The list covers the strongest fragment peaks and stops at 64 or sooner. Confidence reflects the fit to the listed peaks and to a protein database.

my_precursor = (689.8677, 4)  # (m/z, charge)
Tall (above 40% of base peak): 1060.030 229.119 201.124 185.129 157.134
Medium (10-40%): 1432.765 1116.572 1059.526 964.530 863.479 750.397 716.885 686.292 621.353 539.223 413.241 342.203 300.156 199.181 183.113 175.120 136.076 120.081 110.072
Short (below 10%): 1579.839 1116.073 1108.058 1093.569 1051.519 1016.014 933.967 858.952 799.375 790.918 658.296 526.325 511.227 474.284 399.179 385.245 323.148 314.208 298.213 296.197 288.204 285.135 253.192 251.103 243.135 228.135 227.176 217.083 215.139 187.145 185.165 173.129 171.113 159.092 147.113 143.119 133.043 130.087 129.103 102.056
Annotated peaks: 175.120 y1, 288.204 y2, 474.284 y3, 621.353 y4, 750.397 y5, 863.479 y6, 964.530 y7, 1093.569 y8, 1432.765 y10, 716.885 y10++, 1579.839 y11, 858.952 y12++, 1016.014 y15++, 1059.526 y16++, 1116.073 y17++, 185.129 b2, 298.213 b3, 413.241 b4, 526.325 b5, 157.134 a2, 385.245 a4, 173.129 int. IS-CO, 183.113 int. IS-H2O, 187.145 int. TL-CO, 199.181 int. LI-CO, 201.124 int. IS, 215.139 int. TL, 217.083 int. SE, 227.176 int. LI, 229.119 int. LD, 243.135 int. LE, 285.135 int. HF, 296.197 int. LIS-H2O, 300.156 int. ALD, 314.208 int. LIS, 323.148 int. ANH, 342.203 int. LDL, 399.179 int. NHF, 102.056 immonium E, 110.072 immonium H, 120.081 immonium F, 159.092 immonium W, 1060.030 y16++ isotope, 1116.572 y17++ isotope
Proposed sequence: IALDLISEANHFPK(gg)ETLEFWLR
Confidence: near certain
Alternative assignments: none found
Modified residues: a diglycine remnant of ubiquitin on K14 | Chemical formula: C128H194N32O36 | Matched intensity: 84% | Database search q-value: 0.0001 | Taxon: Homo sapiens | Observed mass: 2755.442 Da

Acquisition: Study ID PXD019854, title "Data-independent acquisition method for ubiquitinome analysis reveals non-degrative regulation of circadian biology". The sample material stems from Homo sapiens. Recorded for this sample: strain: U2OS; material: cells; treatment: MG132 (proteasome inhibitor); dose: 10 µM; time: 4 h; medium: DMEM with 10% fetal bovine serum; extract: diGly (K-ε-GG) antibody enrichment; fraction: pool P1. Enzymatic digestion was performed using trypsin. Run on Q Exactive, fragmented with HCD.